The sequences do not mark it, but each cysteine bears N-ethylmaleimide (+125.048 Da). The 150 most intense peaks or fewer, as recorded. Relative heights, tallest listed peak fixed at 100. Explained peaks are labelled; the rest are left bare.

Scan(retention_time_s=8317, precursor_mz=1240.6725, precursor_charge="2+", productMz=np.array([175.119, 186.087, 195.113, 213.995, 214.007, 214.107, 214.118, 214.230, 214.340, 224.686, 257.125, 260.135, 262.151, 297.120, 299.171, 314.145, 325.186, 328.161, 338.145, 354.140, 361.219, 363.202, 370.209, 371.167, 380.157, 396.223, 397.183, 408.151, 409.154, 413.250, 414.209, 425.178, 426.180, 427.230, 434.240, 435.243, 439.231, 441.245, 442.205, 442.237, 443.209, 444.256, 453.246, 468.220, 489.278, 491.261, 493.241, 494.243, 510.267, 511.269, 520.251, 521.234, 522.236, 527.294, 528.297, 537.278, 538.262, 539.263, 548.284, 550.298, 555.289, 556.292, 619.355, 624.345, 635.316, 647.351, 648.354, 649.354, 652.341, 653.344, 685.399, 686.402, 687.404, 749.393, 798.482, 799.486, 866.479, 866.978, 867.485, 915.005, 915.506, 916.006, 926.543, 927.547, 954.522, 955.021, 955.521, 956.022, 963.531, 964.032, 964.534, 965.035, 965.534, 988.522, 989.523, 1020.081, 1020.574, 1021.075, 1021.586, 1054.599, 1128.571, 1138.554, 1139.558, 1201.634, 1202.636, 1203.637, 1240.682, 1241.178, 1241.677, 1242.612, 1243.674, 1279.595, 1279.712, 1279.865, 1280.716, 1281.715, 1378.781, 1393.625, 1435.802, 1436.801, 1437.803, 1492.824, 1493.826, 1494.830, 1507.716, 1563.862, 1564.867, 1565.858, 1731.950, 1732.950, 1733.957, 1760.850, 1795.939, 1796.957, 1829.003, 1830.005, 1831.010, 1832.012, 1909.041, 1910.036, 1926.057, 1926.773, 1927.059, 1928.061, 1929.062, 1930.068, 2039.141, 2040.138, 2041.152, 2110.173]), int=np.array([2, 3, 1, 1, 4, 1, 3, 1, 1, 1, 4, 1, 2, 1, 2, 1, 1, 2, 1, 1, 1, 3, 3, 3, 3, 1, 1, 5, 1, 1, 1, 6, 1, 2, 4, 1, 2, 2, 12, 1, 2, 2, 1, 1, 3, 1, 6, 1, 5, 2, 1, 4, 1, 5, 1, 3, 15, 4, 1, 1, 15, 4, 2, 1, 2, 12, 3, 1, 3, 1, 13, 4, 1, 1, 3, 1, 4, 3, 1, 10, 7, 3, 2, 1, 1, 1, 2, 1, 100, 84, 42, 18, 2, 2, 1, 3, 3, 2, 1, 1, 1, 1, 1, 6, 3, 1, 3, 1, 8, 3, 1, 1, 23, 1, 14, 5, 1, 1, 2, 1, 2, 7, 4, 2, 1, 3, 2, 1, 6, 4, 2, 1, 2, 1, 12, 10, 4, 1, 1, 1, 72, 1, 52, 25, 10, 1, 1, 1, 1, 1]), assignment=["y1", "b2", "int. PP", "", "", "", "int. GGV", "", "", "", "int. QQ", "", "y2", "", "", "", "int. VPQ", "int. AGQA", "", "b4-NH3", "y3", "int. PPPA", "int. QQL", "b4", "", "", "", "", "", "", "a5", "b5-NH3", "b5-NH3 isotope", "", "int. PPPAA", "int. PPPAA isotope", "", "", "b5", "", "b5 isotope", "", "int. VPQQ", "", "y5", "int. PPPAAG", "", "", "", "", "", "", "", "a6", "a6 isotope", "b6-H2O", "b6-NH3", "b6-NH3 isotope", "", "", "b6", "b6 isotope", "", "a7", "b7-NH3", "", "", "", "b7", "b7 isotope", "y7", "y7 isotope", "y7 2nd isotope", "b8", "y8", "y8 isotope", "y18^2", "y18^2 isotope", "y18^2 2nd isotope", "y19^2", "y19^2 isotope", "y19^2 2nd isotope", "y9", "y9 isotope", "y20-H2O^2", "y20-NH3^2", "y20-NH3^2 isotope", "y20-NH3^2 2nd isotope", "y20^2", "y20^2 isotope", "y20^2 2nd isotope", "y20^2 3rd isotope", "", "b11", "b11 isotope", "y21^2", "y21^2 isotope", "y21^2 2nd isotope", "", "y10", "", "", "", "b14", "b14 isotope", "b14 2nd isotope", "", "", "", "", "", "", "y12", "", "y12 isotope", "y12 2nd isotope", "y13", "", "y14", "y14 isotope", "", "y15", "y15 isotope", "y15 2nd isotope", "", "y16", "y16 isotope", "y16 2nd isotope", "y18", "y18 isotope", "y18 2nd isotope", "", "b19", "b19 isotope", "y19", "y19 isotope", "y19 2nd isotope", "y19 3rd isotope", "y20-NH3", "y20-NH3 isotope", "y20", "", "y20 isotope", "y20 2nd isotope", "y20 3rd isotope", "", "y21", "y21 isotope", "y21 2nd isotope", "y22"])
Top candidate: NAGQALPPPAAGGVPQQQLPVGAVSR
Probability: 0.99
Molecular formula: C108H178N34O33; Monoisotopic mass: 2479.3296 Da; Precursor error: +0.4 ppm; Species: Drosophila melanogaster; Neutral mass: 2479.330 Da; Order not shown by the fragments: N1-A2, G3-Q4, P9-A10, P15-Q16, P20-V21, G22-A23

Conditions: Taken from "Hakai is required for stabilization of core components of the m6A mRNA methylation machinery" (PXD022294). Source species: Drosophila melanogaster. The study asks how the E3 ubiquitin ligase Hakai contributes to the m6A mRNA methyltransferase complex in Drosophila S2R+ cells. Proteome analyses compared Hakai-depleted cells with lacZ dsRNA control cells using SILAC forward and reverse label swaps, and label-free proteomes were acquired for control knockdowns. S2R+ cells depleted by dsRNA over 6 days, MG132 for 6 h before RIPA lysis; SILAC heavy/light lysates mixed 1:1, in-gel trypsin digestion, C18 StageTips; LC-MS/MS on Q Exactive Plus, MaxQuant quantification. The digesting enzyme was trypsin. Instrument: Q Exactive Plus; fragmentation: HCD.